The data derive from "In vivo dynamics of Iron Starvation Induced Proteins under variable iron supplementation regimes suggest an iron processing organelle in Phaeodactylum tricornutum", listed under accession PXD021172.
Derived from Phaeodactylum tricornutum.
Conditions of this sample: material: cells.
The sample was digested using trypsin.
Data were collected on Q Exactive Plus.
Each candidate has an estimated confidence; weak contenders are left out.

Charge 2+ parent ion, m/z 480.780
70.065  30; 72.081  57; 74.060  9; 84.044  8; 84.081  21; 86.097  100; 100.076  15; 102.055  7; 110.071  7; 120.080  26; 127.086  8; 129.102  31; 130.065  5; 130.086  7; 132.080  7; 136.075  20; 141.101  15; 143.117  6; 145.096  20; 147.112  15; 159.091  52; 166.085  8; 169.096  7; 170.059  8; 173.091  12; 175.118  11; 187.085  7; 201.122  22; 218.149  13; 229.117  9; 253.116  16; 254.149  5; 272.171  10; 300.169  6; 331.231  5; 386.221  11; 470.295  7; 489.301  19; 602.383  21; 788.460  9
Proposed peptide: ATWLSALAK (prob. 99%)
PTMs: none; Elemental formula: C45H73N11O12; Monoisotopic mass: 959.5440 Da; Bonds covered: 6 of 8; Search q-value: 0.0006; Source protein: Aconitate hydratase B (PHATRDRAFT_26290, B7FUR4); Location: 169-177; Organism: Phaeodactylum tricornutum; Observed mass: 959.545 Da; Order taken from the database: A1-T2, S5-A6
Fragment assignments: 74.060 [imm T] | 84.081 [imm K-NH3] | 86.097 [imm L/I] | 129.102 [y1-H2O] | 130.086 [y1-NH3] | 145.096 [a2] | 147.112 [y1] | 159.091 [imm W] | 173.091 [b2] | 201.122 [y2-NH3] | 218.149 [y2] | 300.169 [WL internal] | 331.231 [y3] | 386.221 [y7-NH3++] | 489.301 [y5] | 602.383 [y6] | 788.460 [y7]